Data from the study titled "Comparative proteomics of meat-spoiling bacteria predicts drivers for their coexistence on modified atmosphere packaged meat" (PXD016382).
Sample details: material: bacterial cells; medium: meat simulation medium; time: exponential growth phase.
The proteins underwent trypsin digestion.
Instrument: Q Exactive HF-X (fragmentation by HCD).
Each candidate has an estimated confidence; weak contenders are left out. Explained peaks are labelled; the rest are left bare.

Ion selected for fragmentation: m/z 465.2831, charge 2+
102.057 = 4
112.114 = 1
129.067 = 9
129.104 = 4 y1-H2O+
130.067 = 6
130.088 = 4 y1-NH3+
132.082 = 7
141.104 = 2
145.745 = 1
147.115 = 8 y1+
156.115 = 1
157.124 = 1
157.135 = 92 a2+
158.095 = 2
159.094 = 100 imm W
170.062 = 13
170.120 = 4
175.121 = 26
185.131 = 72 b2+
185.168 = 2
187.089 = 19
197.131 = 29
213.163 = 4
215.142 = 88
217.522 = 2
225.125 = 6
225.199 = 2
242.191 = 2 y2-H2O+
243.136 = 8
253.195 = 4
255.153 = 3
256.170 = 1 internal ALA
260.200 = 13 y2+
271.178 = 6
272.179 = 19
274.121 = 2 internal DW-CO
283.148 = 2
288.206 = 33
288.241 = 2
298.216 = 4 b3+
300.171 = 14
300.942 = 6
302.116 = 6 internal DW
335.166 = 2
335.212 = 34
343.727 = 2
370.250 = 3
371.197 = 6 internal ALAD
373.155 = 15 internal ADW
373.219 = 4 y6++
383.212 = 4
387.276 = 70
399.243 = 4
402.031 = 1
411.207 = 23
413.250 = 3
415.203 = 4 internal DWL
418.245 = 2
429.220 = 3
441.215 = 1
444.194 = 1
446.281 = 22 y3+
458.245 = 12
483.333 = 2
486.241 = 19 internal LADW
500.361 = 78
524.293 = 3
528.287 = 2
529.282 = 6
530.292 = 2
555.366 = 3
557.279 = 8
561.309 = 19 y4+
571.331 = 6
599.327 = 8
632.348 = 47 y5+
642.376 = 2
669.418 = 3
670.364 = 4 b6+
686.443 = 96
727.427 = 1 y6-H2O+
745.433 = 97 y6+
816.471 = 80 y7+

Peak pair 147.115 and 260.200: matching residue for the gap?
The spacing of 113.085 matches leucine or isoleucine (L/I), whose residue mass is 113.084.

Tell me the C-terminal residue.
Lysine, K.

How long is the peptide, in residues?
It contains 8 residues.

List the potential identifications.
IALADWLK
Posterior probability: 0.99

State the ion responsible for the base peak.
You are looking at imm W at m/z 159.094, which corresponds to the immonium ion of tryptophan.

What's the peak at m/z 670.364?
Assignment for m/z 670.364: b6+, i.e. the first 6 residues (IALADW), charge 1+.